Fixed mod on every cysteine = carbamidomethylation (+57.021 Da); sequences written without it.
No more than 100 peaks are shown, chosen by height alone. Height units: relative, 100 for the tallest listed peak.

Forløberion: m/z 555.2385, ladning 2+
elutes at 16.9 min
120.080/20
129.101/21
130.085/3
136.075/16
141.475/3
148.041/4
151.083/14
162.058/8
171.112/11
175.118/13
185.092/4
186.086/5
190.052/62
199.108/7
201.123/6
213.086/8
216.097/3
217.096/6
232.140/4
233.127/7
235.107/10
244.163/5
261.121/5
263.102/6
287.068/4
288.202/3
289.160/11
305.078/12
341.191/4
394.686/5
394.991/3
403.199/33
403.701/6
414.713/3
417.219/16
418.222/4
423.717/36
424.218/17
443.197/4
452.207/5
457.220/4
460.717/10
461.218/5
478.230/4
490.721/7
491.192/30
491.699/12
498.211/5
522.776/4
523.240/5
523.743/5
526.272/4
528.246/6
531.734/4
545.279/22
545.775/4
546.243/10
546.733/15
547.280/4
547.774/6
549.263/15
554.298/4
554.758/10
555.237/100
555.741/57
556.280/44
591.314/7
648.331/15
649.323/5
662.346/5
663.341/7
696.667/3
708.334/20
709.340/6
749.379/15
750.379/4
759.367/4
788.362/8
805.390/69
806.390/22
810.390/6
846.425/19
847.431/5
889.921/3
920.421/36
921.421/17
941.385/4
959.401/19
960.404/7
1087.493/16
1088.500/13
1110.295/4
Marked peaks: 175.118 = y1 +R; 232.140 = y2 +G; 289.160 = y3 +G; 417.219 = y4 +Q; 545.279 = y5 +Q; 708.334 = y6 +Y; 805.390 = y7 +P; 403.199 = y7^2+; 920.421 = y8 +D; 460.717 = y8^2+; 190.052 = b1 +[Acetyl]-M[Oxidation]; 305.078 = b2 +D; 528.246 = y5-17; 788.362 = y7-17; 394.686 = y7-17^2+; 287.068 = b2-18; 162.058 = a1; 523.240 = prec-64^2+; 555.237 = prec^2+; 185.092 = int. DP-28; 186.086 = int. QG; 213.086 = int. DP; 233.127 = int. PY-28; 261.121 = int. PY; 136.075 = imm(Y); 403.701 = y7^2+ 13C; 418.222 = y4 13C; 461.218 = y8^2+ 13C; 523.743 = prec-64^2+ 13C; 555.741 = prec^2+ 13C; 709.340 = y6 13C; 806.390 = y7 13C; 921.421 = y8 13C
Interpretation: [Acetyl]-M[Oxidation]DPYQQGGR
Assignment confidence: 0.99
Modifications: acetylation on the N-terminus and oxidation on M1
Formula: C45H68N14O17S
Calculated mass: 1108.4608 Da
Explained intensity: 53%
Bonds covered: 8 of 8
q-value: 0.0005
From protein: K Homology domain-containing protein (CELE_E02D9.1, Q8MXD9)
Precursor neutral mass: 1108.462 Da
Residues whose order the peaks leave open: none

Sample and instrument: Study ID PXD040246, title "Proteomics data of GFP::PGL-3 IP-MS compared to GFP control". Sample from Caenorhabditis elegans. Recorded for this sample: material: embryos; treatment: heat stress (26 °C); extract: GFP-Trap immunoprecipitation. Digested with trypsin. MS instrument: Orbitrap Exploris 480 | fragmentation: HCD.